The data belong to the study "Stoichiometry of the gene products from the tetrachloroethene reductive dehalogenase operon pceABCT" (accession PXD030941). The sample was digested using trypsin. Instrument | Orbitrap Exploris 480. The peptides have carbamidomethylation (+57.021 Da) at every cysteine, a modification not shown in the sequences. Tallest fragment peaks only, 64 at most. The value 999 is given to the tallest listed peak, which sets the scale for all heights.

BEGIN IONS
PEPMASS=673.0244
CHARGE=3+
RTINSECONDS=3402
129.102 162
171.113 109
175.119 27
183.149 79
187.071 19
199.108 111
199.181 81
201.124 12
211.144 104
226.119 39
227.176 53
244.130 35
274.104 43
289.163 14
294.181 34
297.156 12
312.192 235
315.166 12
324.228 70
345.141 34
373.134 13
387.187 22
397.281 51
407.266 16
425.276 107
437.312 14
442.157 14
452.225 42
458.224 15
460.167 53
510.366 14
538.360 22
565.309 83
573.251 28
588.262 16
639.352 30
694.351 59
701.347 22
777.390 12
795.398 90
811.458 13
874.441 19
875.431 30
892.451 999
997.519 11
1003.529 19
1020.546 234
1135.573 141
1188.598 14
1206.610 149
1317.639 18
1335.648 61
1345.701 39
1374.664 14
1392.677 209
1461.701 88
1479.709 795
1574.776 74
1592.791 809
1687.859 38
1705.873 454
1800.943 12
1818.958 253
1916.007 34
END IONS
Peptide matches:
1) TPLIISGEADKPTELYNR (confidence 0.99)
Molecular formula: C89H145N23O30
Monoisotopic mass: 2016.0528 Da
Intensity explained: 93%
Bond coverage: 17 of 17
Residues the ladder does not order: none
Fragment annotation: 171.113 is a2; 175.119 is y1; 183.149 is int PL-CO; 187.071 is int GE; 199.108 is b2; 199.181 is int LI-CO; 201.124 is int IS; 211.144 is int PL; 227.176 is int LI; 244.130 is int DK; 274.104 is int SGE; 289.163 is y2; 294.181 is b3-H2O; 312.192 is b3; 315.166 is int ADK; 324.228 is int PLI; 345.141 is int SGEA; 373.134 is int GEAD; 387.187 is int ISGE; 397.281 is a4; 407.266 is b4-H2O; 425.276 is b4; 437.312 is int PLII; 452.225 is y3; 510.366 is a5; 538.360 is b5; 565.309 is y4; 694.351 is y5; 777.390 is y6-H2O; 795.398 is y6; 811.458 is b8; 874.441 is y7-H2O; 875.431 is y7-NH3; 892.451 is y7; 997.519 is b10; 1003.529 is y8-NH3; 1020.546 is y8; 1135.573 is y9; 1188.598 is y10-H2O; 1206.610 is y10; 1317.639 is y11-H2O; 1335.648 is y11; 1374.664 is y12-H2O; 1392.677 is y12; 1461.701 is y13-H2O; 1479.709 is y13; 1574.776 is y14-H2O; 1592.791 is y14; 1687.859 is y15-H2O; 1705.873 is y15; 1800.943 is y16-H2O; 1818.958 is y16; 1916.007 is y17